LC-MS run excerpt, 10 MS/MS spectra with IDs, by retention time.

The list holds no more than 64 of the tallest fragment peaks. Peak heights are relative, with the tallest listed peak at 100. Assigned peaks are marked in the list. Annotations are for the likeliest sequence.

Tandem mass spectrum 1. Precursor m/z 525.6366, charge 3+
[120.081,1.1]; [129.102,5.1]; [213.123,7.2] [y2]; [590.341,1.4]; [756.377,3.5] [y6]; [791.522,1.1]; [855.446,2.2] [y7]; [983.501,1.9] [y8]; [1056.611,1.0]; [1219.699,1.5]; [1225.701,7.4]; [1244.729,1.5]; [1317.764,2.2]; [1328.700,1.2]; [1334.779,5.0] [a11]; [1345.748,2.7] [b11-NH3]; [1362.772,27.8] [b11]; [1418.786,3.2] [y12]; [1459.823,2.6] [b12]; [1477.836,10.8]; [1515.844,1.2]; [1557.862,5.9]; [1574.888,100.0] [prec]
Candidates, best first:
#1 RPPKIQVYSRHPP	high

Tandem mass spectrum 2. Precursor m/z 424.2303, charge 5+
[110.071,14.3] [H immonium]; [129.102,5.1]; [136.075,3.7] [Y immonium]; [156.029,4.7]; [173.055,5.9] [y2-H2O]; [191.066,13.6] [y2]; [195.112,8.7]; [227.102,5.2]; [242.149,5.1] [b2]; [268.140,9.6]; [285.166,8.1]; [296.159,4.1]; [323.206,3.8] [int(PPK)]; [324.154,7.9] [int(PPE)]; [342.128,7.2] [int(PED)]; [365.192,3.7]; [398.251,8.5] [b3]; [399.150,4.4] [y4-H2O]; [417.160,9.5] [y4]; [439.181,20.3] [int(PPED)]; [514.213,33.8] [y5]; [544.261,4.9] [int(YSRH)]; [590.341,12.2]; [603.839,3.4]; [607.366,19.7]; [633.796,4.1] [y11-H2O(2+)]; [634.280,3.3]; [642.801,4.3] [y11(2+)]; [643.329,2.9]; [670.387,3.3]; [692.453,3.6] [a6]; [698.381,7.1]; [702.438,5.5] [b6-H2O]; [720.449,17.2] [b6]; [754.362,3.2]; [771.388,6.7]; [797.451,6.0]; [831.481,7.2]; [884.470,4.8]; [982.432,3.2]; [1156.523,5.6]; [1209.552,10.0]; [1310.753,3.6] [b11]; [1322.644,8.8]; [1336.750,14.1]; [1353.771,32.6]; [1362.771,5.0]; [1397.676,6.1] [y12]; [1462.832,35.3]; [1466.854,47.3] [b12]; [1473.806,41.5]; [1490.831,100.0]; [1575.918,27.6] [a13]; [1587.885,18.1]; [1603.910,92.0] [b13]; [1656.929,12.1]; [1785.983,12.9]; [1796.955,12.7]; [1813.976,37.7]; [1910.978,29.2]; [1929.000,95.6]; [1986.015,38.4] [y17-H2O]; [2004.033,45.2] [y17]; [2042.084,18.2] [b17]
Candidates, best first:
#1 IQRPPKIQVYSRHPPEDG	high

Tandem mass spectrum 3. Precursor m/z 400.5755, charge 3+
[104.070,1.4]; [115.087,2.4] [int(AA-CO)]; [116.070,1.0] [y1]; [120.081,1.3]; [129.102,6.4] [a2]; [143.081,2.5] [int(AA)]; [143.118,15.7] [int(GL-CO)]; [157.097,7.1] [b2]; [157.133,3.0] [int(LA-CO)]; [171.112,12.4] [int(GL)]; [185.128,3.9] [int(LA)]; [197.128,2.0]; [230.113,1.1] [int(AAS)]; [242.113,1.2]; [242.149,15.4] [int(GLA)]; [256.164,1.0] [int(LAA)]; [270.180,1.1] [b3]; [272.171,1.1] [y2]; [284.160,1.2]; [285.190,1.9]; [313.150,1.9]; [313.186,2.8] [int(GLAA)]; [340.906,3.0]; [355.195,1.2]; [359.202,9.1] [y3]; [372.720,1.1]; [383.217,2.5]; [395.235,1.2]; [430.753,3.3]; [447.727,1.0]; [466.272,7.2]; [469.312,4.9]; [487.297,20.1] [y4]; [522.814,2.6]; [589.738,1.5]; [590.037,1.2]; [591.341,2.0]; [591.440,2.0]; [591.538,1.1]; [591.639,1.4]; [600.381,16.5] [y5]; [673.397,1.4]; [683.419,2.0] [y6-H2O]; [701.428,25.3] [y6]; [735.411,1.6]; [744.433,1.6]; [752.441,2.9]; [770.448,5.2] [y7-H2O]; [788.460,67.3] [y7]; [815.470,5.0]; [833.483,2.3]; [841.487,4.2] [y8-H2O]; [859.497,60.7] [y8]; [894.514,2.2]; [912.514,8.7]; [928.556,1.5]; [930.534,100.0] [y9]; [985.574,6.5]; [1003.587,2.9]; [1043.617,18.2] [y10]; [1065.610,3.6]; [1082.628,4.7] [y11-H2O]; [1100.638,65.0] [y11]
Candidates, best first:
#1 VGLAASTLKSRP	high

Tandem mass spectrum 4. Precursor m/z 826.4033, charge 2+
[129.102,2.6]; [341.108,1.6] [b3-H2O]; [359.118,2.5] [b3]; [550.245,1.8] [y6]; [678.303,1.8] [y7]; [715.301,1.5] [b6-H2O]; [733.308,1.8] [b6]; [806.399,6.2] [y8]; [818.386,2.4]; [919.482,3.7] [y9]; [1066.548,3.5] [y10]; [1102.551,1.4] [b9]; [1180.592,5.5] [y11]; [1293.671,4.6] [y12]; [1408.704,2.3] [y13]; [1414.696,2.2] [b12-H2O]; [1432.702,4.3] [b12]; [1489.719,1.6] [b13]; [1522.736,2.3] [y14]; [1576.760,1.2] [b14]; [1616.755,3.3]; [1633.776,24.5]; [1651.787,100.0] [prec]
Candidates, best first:
#1 ENDLNFIKQSKDGSG	high

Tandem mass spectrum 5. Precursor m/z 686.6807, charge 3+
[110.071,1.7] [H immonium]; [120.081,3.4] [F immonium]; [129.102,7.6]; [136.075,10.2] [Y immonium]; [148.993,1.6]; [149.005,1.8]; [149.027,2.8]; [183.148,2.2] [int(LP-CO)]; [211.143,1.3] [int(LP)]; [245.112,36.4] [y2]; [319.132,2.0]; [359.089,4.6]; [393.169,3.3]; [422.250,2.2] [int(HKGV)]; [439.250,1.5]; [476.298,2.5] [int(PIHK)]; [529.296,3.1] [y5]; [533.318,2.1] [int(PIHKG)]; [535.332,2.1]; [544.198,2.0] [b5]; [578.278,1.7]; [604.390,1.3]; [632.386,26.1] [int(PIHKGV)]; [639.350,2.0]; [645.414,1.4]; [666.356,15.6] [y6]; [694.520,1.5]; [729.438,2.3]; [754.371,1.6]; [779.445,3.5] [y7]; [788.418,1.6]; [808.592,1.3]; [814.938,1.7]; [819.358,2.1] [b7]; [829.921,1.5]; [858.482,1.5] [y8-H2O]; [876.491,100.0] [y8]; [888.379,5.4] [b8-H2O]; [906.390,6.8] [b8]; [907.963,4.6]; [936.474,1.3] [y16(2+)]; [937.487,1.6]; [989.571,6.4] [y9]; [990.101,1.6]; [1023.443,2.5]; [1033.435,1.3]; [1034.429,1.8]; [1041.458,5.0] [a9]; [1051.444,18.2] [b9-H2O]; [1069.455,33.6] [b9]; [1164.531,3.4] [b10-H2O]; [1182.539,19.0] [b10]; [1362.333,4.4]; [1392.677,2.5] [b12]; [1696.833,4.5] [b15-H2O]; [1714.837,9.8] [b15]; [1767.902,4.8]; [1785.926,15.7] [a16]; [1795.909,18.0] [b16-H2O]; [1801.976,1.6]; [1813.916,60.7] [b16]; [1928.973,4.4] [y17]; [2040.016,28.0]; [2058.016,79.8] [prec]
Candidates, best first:
#1 EGNQDKFSYLPIHKGVPE	high

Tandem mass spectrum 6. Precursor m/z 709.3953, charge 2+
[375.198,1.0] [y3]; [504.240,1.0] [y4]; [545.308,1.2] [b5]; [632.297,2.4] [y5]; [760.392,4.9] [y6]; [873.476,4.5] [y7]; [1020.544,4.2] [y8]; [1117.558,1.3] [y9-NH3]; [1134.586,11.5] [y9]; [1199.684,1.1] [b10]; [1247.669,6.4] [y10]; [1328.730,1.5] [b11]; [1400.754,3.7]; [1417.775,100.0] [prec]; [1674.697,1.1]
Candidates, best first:
#1 GLINFIKQEREA	high

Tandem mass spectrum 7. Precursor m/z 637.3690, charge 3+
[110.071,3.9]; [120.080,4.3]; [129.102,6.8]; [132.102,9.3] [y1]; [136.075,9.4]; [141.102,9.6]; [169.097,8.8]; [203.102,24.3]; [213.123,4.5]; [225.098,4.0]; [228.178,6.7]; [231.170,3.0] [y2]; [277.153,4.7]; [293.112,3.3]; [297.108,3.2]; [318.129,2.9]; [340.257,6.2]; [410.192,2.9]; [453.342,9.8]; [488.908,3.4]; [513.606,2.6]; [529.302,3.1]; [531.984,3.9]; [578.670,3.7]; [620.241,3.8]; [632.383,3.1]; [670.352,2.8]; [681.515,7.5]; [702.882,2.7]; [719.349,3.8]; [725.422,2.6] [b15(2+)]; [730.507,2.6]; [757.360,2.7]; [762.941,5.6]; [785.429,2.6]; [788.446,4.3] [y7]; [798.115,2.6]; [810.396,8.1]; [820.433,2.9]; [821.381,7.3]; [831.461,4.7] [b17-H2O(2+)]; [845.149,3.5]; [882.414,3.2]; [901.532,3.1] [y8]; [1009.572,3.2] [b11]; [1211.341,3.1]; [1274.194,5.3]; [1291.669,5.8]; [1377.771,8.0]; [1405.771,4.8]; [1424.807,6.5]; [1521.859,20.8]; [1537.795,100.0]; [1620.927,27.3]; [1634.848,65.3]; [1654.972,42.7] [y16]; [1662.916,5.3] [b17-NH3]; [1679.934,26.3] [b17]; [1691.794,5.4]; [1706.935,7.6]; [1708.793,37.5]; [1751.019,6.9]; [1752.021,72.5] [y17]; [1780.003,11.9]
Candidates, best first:
#1 TGPPGVGKTTLIQKATEVL	fairly high

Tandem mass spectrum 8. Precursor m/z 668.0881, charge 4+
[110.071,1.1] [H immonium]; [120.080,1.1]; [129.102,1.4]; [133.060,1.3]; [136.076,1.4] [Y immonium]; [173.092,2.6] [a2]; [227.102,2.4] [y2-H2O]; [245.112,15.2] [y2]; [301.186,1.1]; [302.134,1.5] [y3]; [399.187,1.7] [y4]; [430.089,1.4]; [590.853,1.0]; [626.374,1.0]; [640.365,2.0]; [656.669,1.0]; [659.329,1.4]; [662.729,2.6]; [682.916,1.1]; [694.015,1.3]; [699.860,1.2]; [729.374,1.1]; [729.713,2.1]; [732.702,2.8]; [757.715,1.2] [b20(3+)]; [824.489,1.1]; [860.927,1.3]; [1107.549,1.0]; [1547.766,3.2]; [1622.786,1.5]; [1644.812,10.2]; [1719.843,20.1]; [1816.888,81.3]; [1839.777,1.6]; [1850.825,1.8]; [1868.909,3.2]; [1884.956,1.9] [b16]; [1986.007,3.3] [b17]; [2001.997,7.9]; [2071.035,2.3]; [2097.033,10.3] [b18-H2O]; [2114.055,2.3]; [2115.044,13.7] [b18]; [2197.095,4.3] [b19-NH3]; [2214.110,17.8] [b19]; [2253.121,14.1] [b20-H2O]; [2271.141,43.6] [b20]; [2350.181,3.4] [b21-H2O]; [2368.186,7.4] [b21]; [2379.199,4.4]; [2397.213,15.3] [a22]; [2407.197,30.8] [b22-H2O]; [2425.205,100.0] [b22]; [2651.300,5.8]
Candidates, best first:
#1 EALDKWTEYRITAVAHTEVGPGPE	fairly high

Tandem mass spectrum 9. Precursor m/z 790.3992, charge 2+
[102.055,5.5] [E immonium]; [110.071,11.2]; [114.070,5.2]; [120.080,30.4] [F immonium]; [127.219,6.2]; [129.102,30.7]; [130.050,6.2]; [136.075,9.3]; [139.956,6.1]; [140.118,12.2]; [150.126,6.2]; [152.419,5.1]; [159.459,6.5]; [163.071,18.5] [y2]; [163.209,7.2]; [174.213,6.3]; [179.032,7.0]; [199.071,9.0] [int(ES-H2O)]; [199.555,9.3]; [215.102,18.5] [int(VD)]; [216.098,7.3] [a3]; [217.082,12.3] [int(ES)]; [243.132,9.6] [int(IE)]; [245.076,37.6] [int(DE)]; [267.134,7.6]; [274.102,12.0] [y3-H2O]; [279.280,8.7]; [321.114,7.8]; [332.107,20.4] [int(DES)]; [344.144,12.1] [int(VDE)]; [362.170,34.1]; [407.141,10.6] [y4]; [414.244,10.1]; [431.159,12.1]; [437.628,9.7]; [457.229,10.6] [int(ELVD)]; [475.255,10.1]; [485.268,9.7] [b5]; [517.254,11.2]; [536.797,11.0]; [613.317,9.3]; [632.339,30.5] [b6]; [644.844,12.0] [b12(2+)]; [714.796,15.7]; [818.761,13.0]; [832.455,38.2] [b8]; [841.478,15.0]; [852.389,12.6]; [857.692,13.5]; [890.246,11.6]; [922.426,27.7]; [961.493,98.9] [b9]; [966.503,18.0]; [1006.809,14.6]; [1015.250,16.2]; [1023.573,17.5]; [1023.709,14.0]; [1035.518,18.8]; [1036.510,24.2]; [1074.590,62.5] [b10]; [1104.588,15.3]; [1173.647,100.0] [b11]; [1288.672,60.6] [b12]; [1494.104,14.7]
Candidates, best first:
#1 GEGKLFSIELVDESG	high

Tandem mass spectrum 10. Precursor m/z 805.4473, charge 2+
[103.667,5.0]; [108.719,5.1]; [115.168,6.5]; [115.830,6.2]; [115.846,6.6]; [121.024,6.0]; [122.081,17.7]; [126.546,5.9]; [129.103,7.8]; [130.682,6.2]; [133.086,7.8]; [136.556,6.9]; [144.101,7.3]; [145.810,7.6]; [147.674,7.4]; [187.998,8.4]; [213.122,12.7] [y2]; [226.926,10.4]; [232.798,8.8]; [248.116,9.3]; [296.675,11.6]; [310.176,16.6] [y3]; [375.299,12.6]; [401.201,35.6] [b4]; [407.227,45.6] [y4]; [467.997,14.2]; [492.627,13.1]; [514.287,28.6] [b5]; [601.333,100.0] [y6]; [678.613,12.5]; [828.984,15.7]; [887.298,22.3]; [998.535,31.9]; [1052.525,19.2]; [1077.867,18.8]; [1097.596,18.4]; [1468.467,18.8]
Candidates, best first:
#1 DSVVIVPEGLPPPPPP	fairly high

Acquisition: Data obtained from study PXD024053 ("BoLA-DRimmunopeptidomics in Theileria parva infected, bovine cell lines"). This sample is of Bos taurus origin. Immunopeptidomics of Theileria parva-infected bovine lymphocyte cell lines with defined BoLA genotypes, to identify parasite peptides presented by BoLA-I and BoLA-DR as candidate T-cell antigens. These runs hold BoLA-DR (ILA-21) eluted peptides from individual cell lines, split into pooled odd and even HPLC fractions. Enzyme field: none; sample not digested.